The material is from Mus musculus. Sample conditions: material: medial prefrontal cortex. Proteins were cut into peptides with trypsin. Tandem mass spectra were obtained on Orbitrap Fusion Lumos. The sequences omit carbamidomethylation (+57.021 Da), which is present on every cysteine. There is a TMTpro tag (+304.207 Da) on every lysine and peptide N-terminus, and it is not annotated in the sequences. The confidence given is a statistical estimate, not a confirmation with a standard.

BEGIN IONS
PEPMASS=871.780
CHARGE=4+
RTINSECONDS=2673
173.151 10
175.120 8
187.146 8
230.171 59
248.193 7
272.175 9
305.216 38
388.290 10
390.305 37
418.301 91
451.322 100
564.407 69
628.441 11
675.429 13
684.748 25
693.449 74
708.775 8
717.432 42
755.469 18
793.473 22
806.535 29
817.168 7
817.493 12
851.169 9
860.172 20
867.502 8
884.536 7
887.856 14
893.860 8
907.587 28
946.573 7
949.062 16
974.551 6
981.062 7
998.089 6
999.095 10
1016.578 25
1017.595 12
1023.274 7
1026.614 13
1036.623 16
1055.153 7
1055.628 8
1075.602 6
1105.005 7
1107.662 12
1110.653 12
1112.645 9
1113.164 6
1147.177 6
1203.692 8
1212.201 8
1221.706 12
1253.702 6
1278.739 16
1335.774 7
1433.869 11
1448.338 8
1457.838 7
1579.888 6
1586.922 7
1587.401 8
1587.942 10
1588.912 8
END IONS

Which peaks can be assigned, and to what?
whole tag	305.216
a1	390.305
b1	418.301
y1	451.322
y2	564.407
b3	628.441
y13^3	684.748
y3	693.449
y10^2	717.432
y4	806.535
y5	907.587
y13^2	1026.614
y6	1036.623
y7	1107.662
y8-H2O	1203.692
y8	1221.706
y10	1433.869

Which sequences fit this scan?
LPLKEENGKEVLNAETIEIK - near certain

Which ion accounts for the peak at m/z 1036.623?
It is y6 at m/z 1036.623: the last 6 residues (ETIEIK), charge 1+.

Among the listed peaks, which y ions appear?
y1, y2, y3, y4, y5, y6, y7, y8, y10 and y13.